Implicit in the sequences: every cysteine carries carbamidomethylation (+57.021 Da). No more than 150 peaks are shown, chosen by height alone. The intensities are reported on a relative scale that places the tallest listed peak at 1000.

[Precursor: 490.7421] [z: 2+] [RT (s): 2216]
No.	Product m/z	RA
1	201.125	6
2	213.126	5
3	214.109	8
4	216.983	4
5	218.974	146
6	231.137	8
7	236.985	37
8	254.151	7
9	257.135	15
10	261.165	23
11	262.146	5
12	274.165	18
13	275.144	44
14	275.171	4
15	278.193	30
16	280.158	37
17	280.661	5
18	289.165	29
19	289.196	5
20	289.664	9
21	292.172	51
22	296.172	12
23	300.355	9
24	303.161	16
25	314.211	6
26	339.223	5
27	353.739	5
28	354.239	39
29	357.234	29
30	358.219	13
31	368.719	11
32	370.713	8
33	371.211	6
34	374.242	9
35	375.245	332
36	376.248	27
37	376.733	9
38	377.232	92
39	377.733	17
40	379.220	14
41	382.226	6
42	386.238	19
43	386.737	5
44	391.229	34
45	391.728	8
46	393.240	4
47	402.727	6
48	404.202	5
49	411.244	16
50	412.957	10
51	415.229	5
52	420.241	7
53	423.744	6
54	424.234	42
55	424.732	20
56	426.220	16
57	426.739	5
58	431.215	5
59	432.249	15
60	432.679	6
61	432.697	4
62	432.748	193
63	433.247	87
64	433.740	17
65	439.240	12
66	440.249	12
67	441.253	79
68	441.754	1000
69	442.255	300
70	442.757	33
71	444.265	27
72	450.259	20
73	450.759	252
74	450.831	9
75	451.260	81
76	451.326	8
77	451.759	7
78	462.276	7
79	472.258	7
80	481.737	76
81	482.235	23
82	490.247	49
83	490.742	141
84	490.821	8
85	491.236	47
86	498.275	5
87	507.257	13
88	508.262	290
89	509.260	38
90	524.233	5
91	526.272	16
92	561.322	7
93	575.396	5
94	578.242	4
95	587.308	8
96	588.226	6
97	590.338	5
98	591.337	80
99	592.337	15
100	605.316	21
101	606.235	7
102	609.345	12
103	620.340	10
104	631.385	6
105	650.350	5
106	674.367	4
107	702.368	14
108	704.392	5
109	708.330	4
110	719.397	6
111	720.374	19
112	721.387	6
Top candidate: ER[Label:13C(6)]FS[Phospho]PPR[Label:13C(6)]
Certainty: near certain, 99%
PTMs: a heavy SILAC label on R2, phosphorylation on S4 and a heavy SILAC label on R7
Formula: C27[13C]12H62N13O14P
Precursor mass error: +1.7 ppm
Backbone bonds with an ion: 5 of 6
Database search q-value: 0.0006
Peak annotations: y2-NH3 at 261.165, b2-H2O at 274.165, b2-NH3 at 275.144, b2-H2O isotope at 275.171, y2 at 278.193, b2 at 292.172, y5-H3PO4^2 at 296.172, b5-H3PO4^2 at 303.161, y3-H2O at 357.234, y3-NH3 at 358.219, y3 at 375.245, y3 isotope at 376.248, y6-H3PO4^2 at 377.232, y6-H3PO4^2 isotope at 377.733, a3 at 411.244, y6^2 at 426.220, b3 at 439.240, p-H3PO4^2 at 441.754, p-H3PO4^2 isotope at 442.255, p-H3PO4^2 2nd isotope at 442.757, y4-H3PO4 at 444.265, p-H2O^2 at 481.737, p-H2O^2 isotope at 482.235, p^2 at 490.742, b4-H3PO4 at 508.262, y4-H2O at 524.233, a4 at 578.242, b4-H2O at 588.226, y5-H3PO4 at 591.337, y5-H3PO4 isotope at 592.337, b5-H3PO4 at 605.316, b4 at 606.235, b6-H3PO4 at 702.368

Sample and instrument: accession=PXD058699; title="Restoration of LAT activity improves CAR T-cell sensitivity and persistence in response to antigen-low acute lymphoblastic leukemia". The sample material stems from Homo sapiens. The enzyme used for digestion was trypsin. Instrument = Q Exactive HF-X; fragmentation = HCD.